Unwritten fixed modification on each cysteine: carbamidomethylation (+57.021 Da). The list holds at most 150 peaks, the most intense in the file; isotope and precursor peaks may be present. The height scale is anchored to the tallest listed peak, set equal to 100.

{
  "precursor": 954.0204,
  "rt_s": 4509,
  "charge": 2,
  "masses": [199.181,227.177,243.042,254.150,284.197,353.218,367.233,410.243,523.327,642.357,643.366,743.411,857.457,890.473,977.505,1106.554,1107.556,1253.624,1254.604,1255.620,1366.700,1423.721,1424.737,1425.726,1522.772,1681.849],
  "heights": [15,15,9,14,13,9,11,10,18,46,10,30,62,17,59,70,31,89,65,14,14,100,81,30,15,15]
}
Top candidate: ILGTVGLFESFTPEQLR - 99%
Modified residues: none | Calculated monoisotopic mass: 1906.0200 Da | Explained intensity: 72% | Bonds covered: 10 of 16 | Protein: Cyclic nucleotide-binding protein (BruAb1_1980, Q57AQ0) | Location: 9-25 | Observed mass: 1906.026 Da
Marked peaks:
1423.721 → y12
1253.624 → y10
1424.737 → y12 13C
1106.554 → y9
977.505 → y8
642.357 → y5
1107.556 → y9 13C
743.411 → y6
523.327 → b6-H2O
890.473 → y7
199.181 → a2
227.177 → b2
1366.700 → y11
284.197 → b3
367.233 → b4-H2O
643.366 → y5 13C

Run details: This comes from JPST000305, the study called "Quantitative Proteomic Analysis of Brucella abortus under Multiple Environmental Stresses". The sample material stems from Brucella abortus. Experimental condition: strain: 104-M; material: cells. Digestion protease: trypsin. Acquisition was done on Q Exactive.